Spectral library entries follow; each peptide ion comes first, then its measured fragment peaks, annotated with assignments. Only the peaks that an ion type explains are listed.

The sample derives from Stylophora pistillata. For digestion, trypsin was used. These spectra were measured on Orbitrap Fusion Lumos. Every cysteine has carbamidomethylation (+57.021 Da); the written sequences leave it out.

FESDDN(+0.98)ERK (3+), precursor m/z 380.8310
84.045 8 immonium E-H2O
84.081 11 immonium K-NH3
88.040 6 immonium D
102.055 5 immonium E
120.081 100 immonium F
129.102 8 y1-H2O
130.087 6 y1-NH3
147.114 7 y1
249.123 15 a2
274.145 2 y4(2+)
277.117 3 b2
303.217 5 y2
331.656 3 y5(2+)
432.257 13 y3
488.202 2 y8-H2O(2+)
529.273 4 y4-H2O
547.283 14 y4
662.313 8 y5
777.338 4 y6
Probability: 0.99

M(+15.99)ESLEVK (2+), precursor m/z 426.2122
60.045 51 immonium S
72.082 11 immonium V
84.081 65 immonium K-NH3
86.097 46 immonium L/I
129.103 61 y1-H2O
130.086 38 y1-NH3
147.113 79 y1
259.075 18 b2-H2O
357.215 14 y3-H2O
364.116 71 b3
375.224 100 y3
394.213 18 p-CH4SO(2+)
477.200 18 b4
488.312 55 y4
Probability: 0.85